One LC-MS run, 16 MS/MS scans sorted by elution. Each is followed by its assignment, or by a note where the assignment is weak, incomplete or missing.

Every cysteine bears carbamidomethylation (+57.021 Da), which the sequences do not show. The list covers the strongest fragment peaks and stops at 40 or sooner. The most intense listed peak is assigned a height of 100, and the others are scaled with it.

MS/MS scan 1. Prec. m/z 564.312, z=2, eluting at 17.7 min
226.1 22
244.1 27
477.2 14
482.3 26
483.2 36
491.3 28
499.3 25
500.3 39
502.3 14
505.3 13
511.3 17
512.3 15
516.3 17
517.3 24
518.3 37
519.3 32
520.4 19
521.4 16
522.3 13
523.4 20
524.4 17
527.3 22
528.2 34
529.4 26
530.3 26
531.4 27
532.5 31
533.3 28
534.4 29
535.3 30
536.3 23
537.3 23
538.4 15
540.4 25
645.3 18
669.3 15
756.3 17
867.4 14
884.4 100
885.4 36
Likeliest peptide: RPNDSVSKPK (confidence 98%)
Formula: C47H82N16O16
Share of listed intensity explained: 31%
Protein match: ATP-dependent RNA helicase (TCDM_04530, V5BGH6)
Position in protein: 166-175
Species: Trypanosoma cruzi
Neutral mass: 1126.609 Da
Ion assignments: {"884.4": "b8", "885.4": "b8 isotope", "483.2": "b4", "244.1": "y2", "540.4": "y5-H2O", "226.1": "a2 or y2-H2O", "645.3": "y6", "756.3": "b7", "669.3": "b6", "867.4": "b8-NH3"}

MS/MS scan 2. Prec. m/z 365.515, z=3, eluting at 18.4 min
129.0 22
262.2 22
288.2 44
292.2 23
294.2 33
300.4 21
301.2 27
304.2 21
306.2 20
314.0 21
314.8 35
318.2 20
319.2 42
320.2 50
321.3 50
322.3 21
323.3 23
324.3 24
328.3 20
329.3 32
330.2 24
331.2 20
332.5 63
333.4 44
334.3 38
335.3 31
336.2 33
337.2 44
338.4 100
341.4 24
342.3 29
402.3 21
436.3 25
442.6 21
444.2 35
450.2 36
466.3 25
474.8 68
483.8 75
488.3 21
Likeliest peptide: KYTDHGVM(ox)K (confidence 99%)
Formula: C47H75N13O15S
Share of listed intensity explained: 22%
Protein match: RNA helicase (TCDM_04204, V5B1V6)
Position in protein: 400-408
Species: Trypanosoma cruzi
Neutral mass: 1093.523 Da
Ion assignments: {"483.8": "y8++", "474.8": "b8++", "450.2": "y4", "294.2": "y2", "292.2": "b2", "323.3": "b5++", "129.0": "y1-H2O", "402.3": "y7++"}

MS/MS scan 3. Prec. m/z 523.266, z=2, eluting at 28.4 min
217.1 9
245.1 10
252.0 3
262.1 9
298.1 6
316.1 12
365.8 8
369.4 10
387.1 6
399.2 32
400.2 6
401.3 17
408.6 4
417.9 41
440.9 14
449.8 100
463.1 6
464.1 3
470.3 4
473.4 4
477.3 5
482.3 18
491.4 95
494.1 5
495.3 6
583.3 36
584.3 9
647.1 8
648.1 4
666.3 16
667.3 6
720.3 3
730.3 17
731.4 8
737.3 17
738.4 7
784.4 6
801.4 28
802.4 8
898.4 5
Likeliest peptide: FPAM(ox)AIHSR (confidence 99%)
Formula: C46H72N14O12S
Share of listed intensity explained: 57%
Protein match: RNA helicase (TCDM_04204, V5B1V6)
Position in protein: 308-316
Species: Trypanosoma cruzi
Neutral mass: 1044.517 Da
Ion assignments: {"449.8": "y8++", "583.3": "y5", "399.2": "y3", "801.4": "y7", "730.3": "y6", "401.3": "y7++", "440.9": "y8-H2O++", "316.1": "b3", "245.1": "b2", "584.3": "y5 isotope", "217.1": "a2", "262.1": "y2", "802.4": "y7 isotope", "365.8": "y6++", "731.4": "y6 isotope", "298.1": "b3-H2O", "495.3": "y4-NH3", "463.1": "b4", "400.2": "y3 isotope", "898.4": "y8"}

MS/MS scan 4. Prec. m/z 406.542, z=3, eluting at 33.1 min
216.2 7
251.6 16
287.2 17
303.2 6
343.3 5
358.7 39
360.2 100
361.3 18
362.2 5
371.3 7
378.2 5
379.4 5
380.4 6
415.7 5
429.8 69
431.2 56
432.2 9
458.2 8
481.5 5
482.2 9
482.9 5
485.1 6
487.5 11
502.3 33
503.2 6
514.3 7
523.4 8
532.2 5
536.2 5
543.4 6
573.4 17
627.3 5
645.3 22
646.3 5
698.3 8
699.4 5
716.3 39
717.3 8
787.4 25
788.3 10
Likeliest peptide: TAEETLAAAGQR (confidence 99%)
Formula: C49H84N16O20
Share of listed intensity explained: 83%
Protein match: pyruvate, phosphate dikinase (TCDM_00696, V5BBD4)
Position in protein: 749-760
Species: Trypanosoma cruzi
Neutral mass: 1216.604 Da
Ion assignments: {"360.2": "y3", "429.8": "b9++", "431.2": "y4", "716.3": "b7", "358.7": "b7++", "502.3": "y5", "787.4": "b8 or y8", "645.3": "b6", "361.3": "y3 isotope", "287.2": "y6++", "573.4": "y6", "251.6": "y5++", "432.2": "y4 isotope", "698.3": "b7-H2O", "523.4": "y10++", "458.2": "b10++", "717.3": "b7 isotope", "503.2": "y5 isotope", "303.2": "y2", "646.3": "b6 isotope", "627.3": "b6-H2O", "532.2": "b5", "699.4": "b7-H2O isotope"}

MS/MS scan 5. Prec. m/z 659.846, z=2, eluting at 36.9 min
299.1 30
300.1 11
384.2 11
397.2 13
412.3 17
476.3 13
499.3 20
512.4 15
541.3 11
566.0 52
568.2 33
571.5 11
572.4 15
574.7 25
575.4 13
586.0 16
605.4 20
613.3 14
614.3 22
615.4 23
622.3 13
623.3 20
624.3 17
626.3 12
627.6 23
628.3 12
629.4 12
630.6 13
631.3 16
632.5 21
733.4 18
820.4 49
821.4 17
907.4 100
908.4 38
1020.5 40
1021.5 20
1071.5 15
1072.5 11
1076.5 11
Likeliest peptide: GLQISSQEEVTK (confidence 99%)
Formula: C55H95N15O22
Share of listed intensity explained: 63%
Protein match: Mitochondrial DNA polymerase I protein C (TCDM_05423, V5BEB4)
Position in protein: 722-733
Species: Trypanosoma cruzi
Neutral mass: 1317.677 Da
Ion assignments: {"907.4": "y8", "566.0": "y10-H2O++", "820.4": "y7", "1020.5": "y9", "908.4": "y8 isotope", "568.2": "b6-H2O", "299.1": "b3", "574.7": "y10++", "605.4": "y5", "1021.5": "y9 isotope", "499.3": "b5", "733.4": "y6", "412.3": "b4", "821.4": "y7 isotope", "631.3": "y11++", "1071.5": "b10", "476.3": "y4", "384.2": "a4", "1072.5": "b10 isotope"}

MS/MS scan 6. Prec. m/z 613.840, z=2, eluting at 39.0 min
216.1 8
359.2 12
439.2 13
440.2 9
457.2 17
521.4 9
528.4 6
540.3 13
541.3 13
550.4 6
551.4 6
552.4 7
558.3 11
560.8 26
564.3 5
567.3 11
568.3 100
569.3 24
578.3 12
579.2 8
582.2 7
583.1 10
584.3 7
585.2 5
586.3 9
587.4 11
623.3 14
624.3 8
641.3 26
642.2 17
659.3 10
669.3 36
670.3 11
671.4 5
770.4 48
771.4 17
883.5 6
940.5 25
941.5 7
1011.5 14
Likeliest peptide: NTAGLTTPPNIK (confidence 99%)
Formula: C53H91N15O18
Share of listed intensity explained: 67%
Protein match: RRM domain-containing protein (TCDM_00644, V5BRQ1)
Position in protein: 38-49
Species: Trypanosoma cruzi
Neutral mass: 1225.665 Da
Ion assignments: {"568.3": "y5", "770.4": "y7", "669.3": "y6", "641.3": "b7-H2O", "940.5": "y9", "569.3": "y5 isotope", "771.4": "y7 isotope", "457.2": "b5", "1011.5": "y10", "439.2": "b5-H2O", "541.3": "b6-NH3", "540.3": "b6-H2O", "558.3": "b6", "670.3": "y6 isotope", "659.3": "b7", "216.1": "b2", "941.5": "y9 isotope", "550.4": "y5-H2O", "883.5": "y8"}

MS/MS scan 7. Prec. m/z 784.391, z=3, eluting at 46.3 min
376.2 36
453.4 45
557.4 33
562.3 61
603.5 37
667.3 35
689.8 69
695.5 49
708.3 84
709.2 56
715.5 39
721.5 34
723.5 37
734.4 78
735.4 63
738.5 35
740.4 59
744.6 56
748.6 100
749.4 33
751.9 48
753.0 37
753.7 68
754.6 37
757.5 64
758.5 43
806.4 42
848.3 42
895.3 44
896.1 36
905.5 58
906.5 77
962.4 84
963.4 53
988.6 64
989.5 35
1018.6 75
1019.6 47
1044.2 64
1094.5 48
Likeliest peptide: GVHVISVNVLGANENNGDGEGATK (confidence 90%)
Formula: C97H159N31O37
Share of listed intensity explained: 38%
Protein match: Sm protein B (C4B63_9g247, A0A2V2VT17)
Position in protein: 70-93
Species: Trypanosoma cruzi
Neutral mass: 2350.151 Da
Ion assignments: {"962.4": "y10", "734.4": "y8", "1018.6": "b10", "988.6": "b20++", "562.3": "y6", "905.5": "b9", "963.4": "y10 isotope", "695.5": "b14++", "1019.6": "b10 isotope", "453.4": "b9++", "848.3": "y9", "806.4": "b8", "603.5": "y12++", "376.2": "y4", "667.3": "y14++"}

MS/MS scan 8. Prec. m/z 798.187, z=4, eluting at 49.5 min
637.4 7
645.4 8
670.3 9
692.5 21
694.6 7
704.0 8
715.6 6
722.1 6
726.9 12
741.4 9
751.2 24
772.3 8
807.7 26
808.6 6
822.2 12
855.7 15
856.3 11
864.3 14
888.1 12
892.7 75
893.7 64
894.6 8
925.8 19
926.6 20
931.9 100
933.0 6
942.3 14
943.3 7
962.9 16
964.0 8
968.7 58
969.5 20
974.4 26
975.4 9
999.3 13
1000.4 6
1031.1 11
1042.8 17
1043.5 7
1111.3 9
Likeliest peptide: VGIQNNTNQHSNVGILARPPTTNAPLPIPR (confidence 50%); else VGIQNNTNQHSNVGILARPPTTNAPLPLPR (confidence 50%)
Neutral mass: 3188.719 Da
Ion assignments, taking the likeliest candidate: {"931.9": "y26+++", "892.7": "y17++", "807.7": "y15++", "974.4": "y27+++", "751.2": "y14++", "692.5": "y6", "1042.8": "y20++", "942.3": "y18++", "864.3": "y16++", "999.3": "y19++", "1031.1": "y29+++", "1111.3": "y21++", "704.0": "b13++", "637.4": "y12++", "715.6": "y13++"}

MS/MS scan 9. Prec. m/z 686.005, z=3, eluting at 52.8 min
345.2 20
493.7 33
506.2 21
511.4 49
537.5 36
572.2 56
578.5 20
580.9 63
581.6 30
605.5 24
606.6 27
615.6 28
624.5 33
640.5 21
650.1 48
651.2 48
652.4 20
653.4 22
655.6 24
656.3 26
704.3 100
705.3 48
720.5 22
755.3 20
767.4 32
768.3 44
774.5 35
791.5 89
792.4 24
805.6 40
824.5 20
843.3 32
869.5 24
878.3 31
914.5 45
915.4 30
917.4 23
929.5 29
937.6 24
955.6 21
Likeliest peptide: IGLGGIGTFTSSSSSPNSMQK (confidence 90%)
Formula: C86H142N24O32S
Share of listed intensity explained: 37%
Protein match: Protein kinase (TCDM_03927, V5B2C1)
Position in protein: 386-406
Species: Trypanosoma cruzi
Neutral mass: 2054.993 Da
Ion assignments: {"704.3": "y6", "791.5": "y7", "580.9": "b13-H2O++", "511.4": "b6", "705.3": "y6 isotope", "537.5": "b12-H2O++", "624.5": "b14-H2O++", "878.3": "y8", "792.4": "y7 isotope", "917.4": "b10", "955.6": "b20++"}

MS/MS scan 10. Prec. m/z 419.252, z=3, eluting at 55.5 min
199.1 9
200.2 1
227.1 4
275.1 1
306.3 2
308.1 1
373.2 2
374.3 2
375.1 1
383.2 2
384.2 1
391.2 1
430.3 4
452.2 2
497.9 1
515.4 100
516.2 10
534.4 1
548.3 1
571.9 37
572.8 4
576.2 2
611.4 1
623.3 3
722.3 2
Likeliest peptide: ILGLHVAEYLK (confidence 99%)
Formula: C60H98N14O15
Share of listed intensity explained: 81%
Protein match: 60S ribosomal protein L5 (TCDM_07951, V5BHY0)
Position in protein: 170-180
Species: Trypanosoma cruzi
Neutral mass: 1254.734 Da
Ion assignments: {"515.4": "y9++", "571.9": "y10++", "199.1": "a2", "227.1": "b2", "430.3": "y7++", "623.3": "y5"}

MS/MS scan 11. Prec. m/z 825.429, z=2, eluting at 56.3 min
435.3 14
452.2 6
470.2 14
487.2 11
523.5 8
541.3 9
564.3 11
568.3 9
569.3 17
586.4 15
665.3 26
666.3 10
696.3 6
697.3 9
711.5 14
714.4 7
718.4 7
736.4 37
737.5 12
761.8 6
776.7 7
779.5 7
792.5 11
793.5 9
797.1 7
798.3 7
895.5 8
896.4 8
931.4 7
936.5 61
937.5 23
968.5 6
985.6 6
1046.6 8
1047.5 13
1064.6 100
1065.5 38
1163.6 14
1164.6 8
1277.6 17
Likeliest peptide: VSGENVQLSATELFR (confidence 98%)
Formula: C71H116N20O25
Share of listed intensity explained: 82%
Protein match: MI domain-containing protein (TCDM_02186, V5DNB7)
Position in protein: 86-100
Species: Trypanosoma cruzi
Neutral mass: 1648.843 Da
Ion assignments: {"1064.6": "y9", "936.5": "y8", "1065.5": "y9 isotope", "736.4": "y6", "665.3": "y5", "937.5": "y8 isotope", "569.3": "b6-NH3", "1277.6": "y11", "586.4": "b6", "435.3": "y3", "470.2": "b5-NH3", "1163.6": "y10", "1047.5": "y9-NH3", "737.5": "y6 isotope", "564.3": "y4", "487.2": "b5", "666.3": "y5 isotope", "568.3": "b6-H2O", "697.3": "b7-NH3", "1046.6": "y9-H2O", "1164.6": "y10 isotope", "718.4": "y6-H2O", "714.4": "b7", "696.3": "b7-H2O", "985.6": "b10", "968.5": "b10-NH3"}

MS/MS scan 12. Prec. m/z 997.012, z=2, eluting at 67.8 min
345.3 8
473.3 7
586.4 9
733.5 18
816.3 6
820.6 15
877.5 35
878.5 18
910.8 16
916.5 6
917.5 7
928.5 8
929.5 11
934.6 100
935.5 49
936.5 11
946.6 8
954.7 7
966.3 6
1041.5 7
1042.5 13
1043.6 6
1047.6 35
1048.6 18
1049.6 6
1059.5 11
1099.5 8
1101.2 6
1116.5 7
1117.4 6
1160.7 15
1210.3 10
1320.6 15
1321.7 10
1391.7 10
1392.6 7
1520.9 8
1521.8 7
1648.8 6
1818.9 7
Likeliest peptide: NTVSAEACILGGSFLQGLR (confidence 99%)
Formula: C85H141N25O28S
Share of listed intensity explained: 87%
Protein match: 3-methylcrotonyl-CoA carboxylase (TCDM_09279, V5BA95)
Position in protein: 156-174
Species: Trypanosoma cruzi
Neutral mass: 1992.009 Da
Ion assignments: {"934.6": "y9", "935.5": "y9 isotope", "1047.6": "y10", "877.5": "y8", "878.5": "y8 isotope", "1048.6": "y10 isotope", "733.5": "y6", "1160.7": "y11", "1320.6": "y12", "820.6": "y7", "1042.5": "b10-NH3", "1059.5": "b10", "929.5": "b9-NH3", "1321.7": "y12 isotope", "1391.7": "y13", "586.4": "y5", "345.3": "y3", "928.5": "b9-H2O", "1520.9": "y14", "946.6": "b9", "1099.5": "b11-NH3", "1041.5": "b10-H2O", "917.5": "y9-NH3", "1521.8": "y14 isotope", "1392.6": "y13 isotope", "1818.9": "b18", "1116.5": "b11", "916.5": "y9-H2O", "816.3": "b8-NH3", "1648.8": "b16", "1043.6": "b10-NH3 isotope"}

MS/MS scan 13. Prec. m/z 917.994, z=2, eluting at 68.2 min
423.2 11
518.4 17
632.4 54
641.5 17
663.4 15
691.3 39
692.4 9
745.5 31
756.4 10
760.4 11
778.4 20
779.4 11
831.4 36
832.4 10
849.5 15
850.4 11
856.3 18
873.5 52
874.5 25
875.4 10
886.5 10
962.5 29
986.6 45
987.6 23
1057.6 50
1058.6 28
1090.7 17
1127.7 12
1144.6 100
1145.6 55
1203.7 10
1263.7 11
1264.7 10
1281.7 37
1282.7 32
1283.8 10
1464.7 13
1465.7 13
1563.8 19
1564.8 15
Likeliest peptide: (pyro)-QLESLHSALQLNFVPR (confidence 99%)
Formula: C83H131N23O24
Share of listed intensity explained: 91%
Protein match: Cyclin 12, L-type (TCDM_03507, V5BNQ3)
Position in protein: 404-419
Species: Trypanosoma cruzi
Neutral mass: 1833.973 Da
Ion assignments: {"1144.6": "y10", "1145.6": "y10 isotope", "632.4": "y5", "873.5": "y7", "1057.6": "y9", "986.6": "y8", "691.3": "b6", "1281.7": "y11", "831.4": "b8-H2O or b15++", "1282.7": "y11 isotope", "745.5": "y6", "962.5": "b9", "1058.6": "y9 isotope", "874.5": "y7 isotope", "987.6": "y8 isotope", "778.4": "b7", "1563.8": "b14", "518.4": "y4", "641.5": "y11++", "1090.7": "b10", "1564.8": "b14 isotope", "849.5": "b8", "663.4": "a6", "1464.7": "b13", "1465.7": "b13 isotope", "1127.7": "y10-NH3", "760.4": "b7-H2O", "423.2": "b4-H2O", "1263.7": "y11-H2O", "779.4": "b7 isotope", "1203.7": "b11", "692.4": "b6 isotope"}

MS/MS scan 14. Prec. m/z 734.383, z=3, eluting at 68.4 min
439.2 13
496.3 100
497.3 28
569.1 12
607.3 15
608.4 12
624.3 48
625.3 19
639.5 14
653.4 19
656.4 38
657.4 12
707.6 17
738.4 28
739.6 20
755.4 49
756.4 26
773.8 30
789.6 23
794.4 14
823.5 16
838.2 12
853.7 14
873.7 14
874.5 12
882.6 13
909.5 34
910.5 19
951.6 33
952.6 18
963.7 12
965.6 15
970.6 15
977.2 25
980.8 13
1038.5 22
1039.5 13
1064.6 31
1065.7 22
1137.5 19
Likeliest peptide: IENVAEVPLVVEDAVQGYEK (confidence 99%)
Formula: C98H157N23O34
Share of listed intensity explained: 74%
Protein match: 60S ribosomal protein L4 (TCDM_04279, V5BH60)
Position in protein: 202-221
Species: Trypanosoma cruzi
Neutral mass: 2200.127 Da
Ion assignments: {"496.3": "y4", "755.4": "b7", "624.3": "y5", "656.4": "b6", "909.5": "y8", "1064.6": "b10", "773.8": "y14++", "738.4": "b7-NH3", "497.3": "y4 isotope", "756.4": "b7 isotope", "789.6": "b15++", "1065.7": "b10 isotope", "1038.5": "y9", "910.5": "y8 isotope", "1137.5": "y10", "625.3": "y5 isotope", "965.6": "b9", "607.3": "y5-NH3", "794.4": "y7", "853.7": "b16++", "873.7": "y16++", "439.2": "y3", "1039.5": "y9 isotope", "657.4": "b6 isotope", "838.2": "y15++", "963.7": "b18++"}

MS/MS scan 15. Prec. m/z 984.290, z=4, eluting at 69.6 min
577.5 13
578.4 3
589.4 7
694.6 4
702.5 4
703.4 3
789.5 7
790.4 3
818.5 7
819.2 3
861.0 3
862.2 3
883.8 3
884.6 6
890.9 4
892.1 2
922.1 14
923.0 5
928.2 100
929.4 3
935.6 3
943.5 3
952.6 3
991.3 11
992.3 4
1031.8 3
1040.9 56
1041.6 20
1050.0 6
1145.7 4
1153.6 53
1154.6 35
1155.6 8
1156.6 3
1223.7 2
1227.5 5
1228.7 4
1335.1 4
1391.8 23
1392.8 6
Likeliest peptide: HPLVVPYVPVVGGHSDITIVPLYSQIPGPLPDESTLK (confidence 90%)
Formula: C184H289N43O52
Share of listed intensity explained: 67%
Protein match: malate dehydrogenase (O61084)
Position in protein: 172-208
Species: Trypanosoma cruzi
Neutral mass: 3933.131 Da
Ion assignments: {"928.2": "b26+++ or y17++", "1040.9": "b20++", "1153.6": "y11", "1154.6": "y11 isotope", "922.1": "b26-H2O+++", "577.5": "y5 or y11++", "991.3": "b19++", "789.5": "y7", "1227.5": "b23++", "1145.7": "b22++", "790.4": "y7 isotope"}

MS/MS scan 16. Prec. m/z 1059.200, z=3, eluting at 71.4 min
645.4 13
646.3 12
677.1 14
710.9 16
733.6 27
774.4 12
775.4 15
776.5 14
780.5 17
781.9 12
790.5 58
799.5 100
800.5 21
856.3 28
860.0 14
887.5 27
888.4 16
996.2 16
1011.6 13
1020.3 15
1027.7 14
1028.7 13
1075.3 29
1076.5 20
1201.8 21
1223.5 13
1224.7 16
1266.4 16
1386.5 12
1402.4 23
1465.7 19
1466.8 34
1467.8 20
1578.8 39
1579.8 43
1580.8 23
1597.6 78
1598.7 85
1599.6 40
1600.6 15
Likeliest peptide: AKVEPAAVQTELDIIPDYFGMIESGQEPK (confidence 90%)
Formula: C142H223N33O47S
Share of listed intensity explained: 57%
Protein match: Hydroxymethylglutaryl-coenzyme A synthase N-terminal domain-containing protein (TCDM_09531, V5B9Q1)
Position in protein: 311-339
Species: Trypanosoma cruzi
Neutral mass: 3174.578 Da
Ion assignments: {"799.5": "y14++", "1598.7": "y14 isotope", "1597.6": "y14", "1579.8": "b15 isotope", "1578.8": "b15", "1466.8": "b27++", "1075.3": "y10", "856.3": "y15++", "733.6": "b14++", "1402.4": "b26++", "1201.8": "b22++", "1076.5": "y10 isotope", "1465.7": "b14", "1266.4": "b23++", "677.1": "b13++", "774.4": "y7"}

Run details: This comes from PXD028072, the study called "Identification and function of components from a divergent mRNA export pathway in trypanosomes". The biological source of the sample is Trypanosoma cruzi Dm28c. Conditions of this sample: strain: Dm28c; treatment: pull-down bait TcSub2. Proteins were cut into peptides with trypsin. Run on LTQ Orbitrap XL ETD. MS2 resolution: low (0.5 m/z tolerance).